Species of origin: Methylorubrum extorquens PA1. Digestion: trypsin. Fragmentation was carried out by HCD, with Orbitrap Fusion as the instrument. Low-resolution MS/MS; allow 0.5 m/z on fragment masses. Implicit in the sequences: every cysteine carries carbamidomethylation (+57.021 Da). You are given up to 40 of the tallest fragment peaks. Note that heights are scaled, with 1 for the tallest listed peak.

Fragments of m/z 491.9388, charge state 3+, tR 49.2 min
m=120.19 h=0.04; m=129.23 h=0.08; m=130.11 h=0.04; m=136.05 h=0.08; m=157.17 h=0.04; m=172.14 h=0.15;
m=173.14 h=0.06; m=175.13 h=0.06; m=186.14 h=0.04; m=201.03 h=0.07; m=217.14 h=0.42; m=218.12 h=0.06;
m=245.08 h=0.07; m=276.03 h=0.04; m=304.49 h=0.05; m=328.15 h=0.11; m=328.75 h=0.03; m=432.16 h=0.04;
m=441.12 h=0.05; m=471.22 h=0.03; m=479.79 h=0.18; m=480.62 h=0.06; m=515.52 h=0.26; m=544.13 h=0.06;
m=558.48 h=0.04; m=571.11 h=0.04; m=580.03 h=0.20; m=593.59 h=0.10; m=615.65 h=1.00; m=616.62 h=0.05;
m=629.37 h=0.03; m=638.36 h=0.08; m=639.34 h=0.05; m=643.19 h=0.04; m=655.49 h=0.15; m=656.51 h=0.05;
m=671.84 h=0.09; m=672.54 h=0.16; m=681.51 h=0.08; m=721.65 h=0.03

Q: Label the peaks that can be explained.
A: 175.13 y1 | 558.48 y5 | 655.49 y6 | 328.15 y6²⁺ | 479.79 y9²⁺ | 515.52 y10²⁺ | 580.03 y11²⁺ | 615.65 y12²⁺ | 671.84 y13²⁺ | 245.08 b2 | 638.36 y6-NH3 | 217.14 a2 | 120.19 imm F | 656.51 y6 M+1

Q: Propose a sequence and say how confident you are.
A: MLAEAGFVPGAVRR
P(correct): 99%
Also possible: none

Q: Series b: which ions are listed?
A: b2.

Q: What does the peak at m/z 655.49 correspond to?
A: m/z 655.49 = y6; the last 6 residues (PGAVRR), charge 1+.

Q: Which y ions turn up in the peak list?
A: y1, y5, y6, y9, y10, y11, y12 and y13.

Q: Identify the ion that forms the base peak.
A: The peak at m/z 615.65 is the ion y12²⁺, which here means the last 12 residues (AEAGFVPGAVRR), charge 2+.